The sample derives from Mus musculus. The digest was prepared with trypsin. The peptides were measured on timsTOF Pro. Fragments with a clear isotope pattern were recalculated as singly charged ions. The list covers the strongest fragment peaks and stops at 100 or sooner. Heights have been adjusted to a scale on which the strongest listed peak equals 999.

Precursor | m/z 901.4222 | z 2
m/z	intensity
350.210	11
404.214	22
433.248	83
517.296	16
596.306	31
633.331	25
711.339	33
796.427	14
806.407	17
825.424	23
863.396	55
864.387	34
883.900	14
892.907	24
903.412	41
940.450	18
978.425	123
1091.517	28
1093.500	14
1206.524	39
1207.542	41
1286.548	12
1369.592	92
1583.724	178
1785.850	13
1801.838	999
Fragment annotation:
y3 +QEK	404.21
y4 +I	517.30
y7 +AC[Carbamidomethyl]D	863.40
y8 +D	978.43
y9 +L	1091.52
y10 +D	1206.52
y11 +Y	1369.59
y12 +K[hydroxyisobutyryl]	1583.72
b3 +FAK[hydroxyisobutyryl]	433.25
b4 +Y	596.31
b5 +D	711.34
b6-18	806.41
precursor-17^2	892.91
precursor	1801.84
Plausible peptides:
1. FAK[hydroxyisobutyryl]YDLDAC[Carbamidomethyl]DIQEK	90%
Calculated monoisotopic mass: 1800.8240 Da
Matched intensity: 87%
Bond coverage: 8 of 13
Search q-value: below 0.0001
Protein's organism: Mus musculus
Measured neutral mass: 1800.830 Da